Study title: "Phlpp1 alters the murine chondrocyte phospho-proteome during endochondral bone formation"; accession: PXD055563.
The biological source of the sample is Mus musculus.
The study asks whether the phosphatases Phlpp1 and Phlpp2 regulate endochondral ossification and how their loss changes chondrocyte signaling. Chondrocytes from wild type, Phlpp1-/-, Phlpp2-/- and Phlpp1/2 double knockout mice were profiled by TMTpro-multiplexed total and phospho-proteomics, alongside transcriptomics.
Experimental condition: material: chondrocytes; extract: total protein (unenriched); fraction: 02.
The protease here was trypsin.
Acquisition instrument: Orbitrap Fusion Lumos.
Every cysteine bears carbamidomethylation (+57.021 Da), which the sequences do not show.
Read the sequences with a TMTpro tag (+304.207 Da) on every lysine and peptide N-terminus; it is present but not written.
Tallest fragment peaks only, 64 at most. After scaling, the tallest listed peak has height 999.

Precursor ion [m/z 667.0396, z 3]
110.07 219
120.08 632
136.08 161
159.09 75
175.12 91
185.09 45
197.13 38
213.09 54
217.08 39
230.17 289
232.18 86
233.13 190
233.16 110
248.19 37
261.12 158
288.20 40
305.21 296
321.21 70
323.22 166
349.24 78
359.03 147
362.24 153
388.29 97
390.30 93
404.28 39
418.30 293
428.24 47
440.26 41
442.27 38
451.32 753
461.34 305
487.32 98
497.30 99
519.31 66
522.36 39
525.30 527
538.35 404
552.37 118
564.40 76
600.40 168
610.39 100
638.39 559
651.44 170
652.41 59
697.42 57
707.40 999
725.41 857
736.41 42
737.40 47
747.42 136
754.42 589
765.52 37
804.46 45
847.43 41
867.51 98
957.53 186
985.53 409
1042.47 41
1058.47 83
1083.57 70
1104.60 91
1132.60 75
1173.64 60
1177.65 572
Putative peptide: GYISPYFIN[+0.9840]TSK [0.95]
Calculated monoisotopic mass: 1998.0959 Da | Mass error: +0.5 ppm | Share of listed intensity explained: 69% | Bonds covered: 10 of 11 | Precursor neutral mass: 1998.097 Da | Residues the ladder does not order: N9-T10
Marked peaks: y1+ at 451.32 | y2+ at 538.35 | y4+ at 754.42 | y5+ at 867.51 | y7+ at 1177.65 | b1+ at 362.24 | b2+ at 525.30 | b3+ at 638.39 | b4+ at 725.41 | b6+ at 985.53 | b7+ at 1132.60 | y4-H2O+ at 736.41 | y4-NH3+ at 737.40 | b4-H2O+ at 707.40 | b5-H2O+ at 804.46 | a2+ at 497.30 | a3+ at 610.39 | a4+ at 697.42 | a6+ at 957.53 | a7+ at 1104.60 | int. SP at 185.09 | int. N[+0.9840]T at 217.08 | int. PY-CO at 233.13 | int. PY at 261.12 | immonium F at 120.08 | immonium Y at 136.08 | intact tag at 305.21